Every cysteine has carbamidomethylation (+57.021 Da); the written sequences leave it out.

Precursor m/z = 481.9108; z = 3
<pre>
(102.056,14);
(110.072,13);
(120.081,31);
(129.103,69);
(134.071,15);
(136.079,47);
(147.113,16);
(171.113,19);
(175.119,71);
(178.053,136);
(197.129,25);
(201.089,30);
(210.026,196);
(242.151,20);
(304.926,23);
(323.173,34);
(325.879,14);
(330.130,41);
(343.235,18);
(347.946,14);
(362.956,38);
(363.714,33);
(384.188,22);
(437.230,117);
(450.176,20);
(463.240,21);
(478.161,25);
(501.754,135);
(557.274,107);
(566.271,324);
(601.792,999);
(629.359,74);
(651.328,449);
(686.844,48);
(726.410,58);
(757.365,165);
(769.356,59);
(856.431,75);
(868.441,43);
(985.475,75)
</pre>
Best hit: AAVAEEVEANRER, 99%
Modifications: none; Explained intensity: 73%; Bonds covered: 8 of 12; Species: Chlamydomonas reinhardtii; Precursor neutral mass: 1442.711 Da
Identified fragments: imm. E = 102.056, internal-AV = 171.113, y1+ = 175.119, internal-AE = 201.089, b3+ = 242.151, y5++ = 323.173, internal-AEE = 330.130, y7++ = 437.230, y8++ = 501.754, y4-NH3+ = 557.274, y9++ = 566.271, y10++ = 601.792, y11++ = 651.328, y12++ = 686.844, y6-NH3+ = 757.365, y7-NH3+ = 856.431, y8-NH3+ = 985.475

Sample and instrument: Derived from Chlamydomonas reinhardtii. Sample conditions: material: isolated lipid droplets; treatment: nitrogen starvation; genotype: abhd1-2 knockout. The proteins had been digested by trypsin. These spectra were measured on Q Exactive HF.